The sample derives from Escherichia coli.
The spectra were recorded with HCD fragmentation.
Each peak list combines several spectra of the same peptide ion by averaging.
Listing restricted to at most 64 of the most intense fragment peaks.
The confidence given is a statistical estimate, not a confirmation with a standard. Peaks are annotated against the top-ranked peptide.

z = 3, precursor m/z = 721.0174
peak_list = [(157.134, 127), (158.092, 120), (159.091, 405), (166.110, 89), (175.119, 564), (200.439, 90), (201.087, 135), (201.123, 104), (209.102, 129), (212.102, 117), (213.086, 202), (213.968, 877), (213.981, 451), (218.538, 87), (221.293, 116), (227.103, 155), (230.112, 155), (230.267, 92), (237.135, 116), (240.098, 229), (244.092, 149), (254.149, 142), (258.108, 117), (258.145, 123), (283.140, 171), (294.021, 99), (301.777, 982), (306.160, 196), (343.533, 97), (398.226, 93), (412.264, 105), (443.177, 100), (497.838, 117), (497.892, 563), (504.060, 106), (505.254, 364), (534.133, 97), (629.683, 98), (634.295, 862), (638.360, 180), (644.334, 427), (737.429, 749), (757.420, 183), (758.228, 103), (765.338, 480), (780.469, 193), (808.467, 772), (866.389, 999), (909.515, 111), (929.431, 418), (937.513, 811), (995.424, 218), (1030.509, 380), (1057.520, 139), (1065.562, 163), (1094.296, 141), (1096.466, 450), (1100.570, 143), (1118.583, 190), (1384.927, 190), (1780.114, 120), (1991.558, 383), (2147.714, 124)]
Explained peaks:
* 158.092 = y(1)-17
* 175.119 = y(1)
* 201.087 = int. AE
* 212.102 = int. QT-18
* 227.103 = int. PE
* 230.112 = int. QT
* 240.098 = int. EQ-18
* 258.108 = int. EQ
* 306.160 = y(2)
* 412.264 = b(4)
* 505.254 = y(4)
* 634.295 = y(5)
* 638.360 = b(6)
* 737.429 = b(7)
* 765.338 = y(6)
* 780.469 = a(8)
* 808.467 = b(8)
* 866.389 = y(7)
* 909.515 = a(9)
* 937.513 = b(9)
* 995.424 = y(8)
* 1065.562 = b(10)
* 1096.466 = y(9)
Rank 1: AALRPEVAEQTETMEQAMR
Estimated confidence: almost certain, 99%
PTMs: none; From protein: UDP-N-acetylmuramoylalanine--D-glutamate ligase (murD, P14900)